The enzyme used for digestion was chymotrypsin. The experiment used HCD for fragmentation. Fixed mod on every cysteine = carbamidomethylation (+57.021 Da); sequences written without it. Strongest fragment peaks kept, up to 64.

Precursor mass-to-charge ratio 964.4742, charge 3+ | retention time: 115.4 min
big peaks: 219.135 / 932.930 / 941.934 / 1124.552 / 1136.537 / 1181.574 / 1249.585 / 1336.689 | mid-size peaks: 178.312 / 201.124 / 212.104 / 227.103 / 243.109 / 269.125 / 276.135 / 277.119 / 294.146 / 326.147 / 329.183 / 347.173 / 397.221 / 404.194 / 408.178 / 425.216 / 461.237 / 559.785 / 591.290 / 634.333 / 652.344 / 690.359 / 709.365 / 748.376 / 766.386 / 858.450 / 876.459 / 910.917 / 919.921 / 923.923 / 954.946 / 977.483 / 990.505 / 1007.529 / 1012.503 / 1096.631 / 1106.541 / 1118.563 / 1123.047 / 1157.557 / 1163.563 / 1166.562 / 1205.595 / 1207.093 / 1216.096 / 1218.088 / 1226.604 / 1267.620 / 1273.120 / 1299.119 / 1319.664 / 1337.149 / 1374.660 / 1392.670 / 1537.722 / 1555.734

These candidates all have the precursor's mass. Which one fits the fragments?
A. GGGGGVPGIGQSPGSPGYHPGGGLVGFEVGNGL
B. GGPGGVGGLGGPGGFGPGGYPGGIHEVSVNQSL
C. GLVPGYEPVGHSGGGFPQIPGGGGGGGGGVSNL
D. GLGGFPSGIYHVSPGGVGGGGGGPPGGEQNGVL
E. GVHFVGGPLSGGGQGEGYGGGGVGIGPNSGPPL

B (GGPGGVGGLGGPGGFGPGGYPGGIHEVSVNQSL). Matched fragment ions of the b and y series: 4 for A, 22 for B, 1 for C, 1 for D and 0 for E.

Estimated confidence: 99%
Peak annotations:
201.124 → y2-H2O
212.104 → b3
219.135 → y2
243.109 → internal NQ
269.125 → b4
326.147 → b5
329.183 → y3-H2O
397.221 → a6
425.216 → b6
461.237 → y4
591.290 → internal PGGIHE
634.333 → b9-H2O
652.344 → b9
709.365 → b10
748.376 → b11-H2O
766.386 → b11
977.483 → b14
1012.503 → y9
1106.541 → b15-H2O
1123.047 → b27 2+
1124.552 → b15
1157.557 → b28-H2O 2+
1163.563 → b16-H2O
1166.562 → b28 2+
1181.574 → b16
1205.595 → y26 2+
1207.093 → b29-H2O 2+
1216.096 → b29 2+
1273.120 → b30 2+
1319.664 → y13-NH3
1336.689 → y13
1337.149 → b31 2+
1374.660 → b19-H2O
1392.670 → b19
1537.722 → b20-H2O
1555.734 → b20